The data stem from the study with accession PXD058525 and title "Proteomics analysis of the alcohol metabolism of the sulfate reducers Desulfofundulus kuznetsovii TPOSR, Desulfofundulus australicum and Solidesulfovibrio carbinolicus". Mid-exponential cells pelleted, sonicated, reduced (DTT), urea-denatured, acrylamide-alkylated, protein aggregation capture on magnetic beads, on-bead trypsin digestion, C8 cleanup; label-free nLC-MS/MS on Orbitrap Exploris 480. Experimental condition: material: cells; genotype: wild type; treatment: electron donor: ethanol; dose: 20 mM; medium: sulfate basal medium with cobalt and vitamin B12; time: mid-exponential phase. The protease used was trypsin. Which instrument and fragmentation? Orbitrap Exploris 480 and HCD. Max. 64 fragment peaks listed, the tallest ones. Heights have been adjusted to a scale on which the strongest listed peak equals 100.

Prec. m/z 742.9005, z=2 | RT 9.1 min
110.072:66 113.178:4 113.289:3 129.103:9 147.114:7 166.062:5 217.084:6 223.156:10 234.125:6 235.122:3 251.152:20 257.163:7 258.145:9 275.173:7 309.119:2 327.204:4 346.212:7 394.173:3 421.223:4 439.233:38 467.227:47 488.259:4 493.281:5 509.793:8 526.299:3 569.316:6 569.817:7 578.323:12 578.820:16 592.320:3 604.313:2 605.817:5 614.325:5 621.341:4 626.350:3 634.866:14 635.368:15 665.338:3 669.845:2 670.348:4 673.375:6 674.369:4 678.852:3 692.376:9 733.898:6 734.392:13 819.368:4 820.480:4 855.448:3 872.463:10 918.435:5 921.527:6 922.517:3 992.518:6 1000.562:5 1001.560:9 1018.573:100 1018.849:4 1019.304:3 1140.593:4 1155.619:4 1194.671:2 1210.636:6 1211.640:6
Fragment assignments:
y1 +K 147.114
y2 +Q 275.173
y3 +A 346.212
y4 +F 493.281
y5 +Q 621.341
y6 +A 692.376
y7 +K 820.480
y8 +T 921.527
y9 +P 1018.573
y9²⁺ 509.793
y10 +H 1155.619
y10²⁺ 578.323
y11²⁺ +L 634.866
b2 +TD 217.084
b4 +LH 467.227
b6 +PT 665.338
b9 +KAQ 992.518
b11 +FA 1210.636
b11²⁺ 605.817
b12²⁺ +Q 669.845
y1-H2O 129.103
y2-H2O 257.163
y2-NH3 258.145
y5-NH3 604.313
y9-H2O 1000.562
y9-NH3 1001.560
y10-H2O²⁺ 569.316
y10-NH3²⁺ 569.817
y11-NH3²⁺ 626.350
b9-NH3²⁺ 488.259
a4 439.233
precursor-H2O²⁺ 733.898
precursor-NH3²⁺ 734.392
int(LH-CO) 223.156
int(HP) 235.122
int(LH) 251.152
int(PTK) 327.204
int(PTKAQ) 526.299
int(PTKAQF) 673.375
H immonium 110.072
y10²⁺ 13C 578.820
y11²⁺ 13C 635.368
b11 13C 1211.640
Proposed sequence: TDLHPTKAQFAQK
Certainty: 99%
Runners-up: n/a
Share of listed intensity explained: 86%; Cleavages seen: 11 of 12; Protein match: Malate dehydrogenase (C3Y92_04735, A0A4P6HIF0); Protein positions: 230-242; Observed mass: 1483.786 Da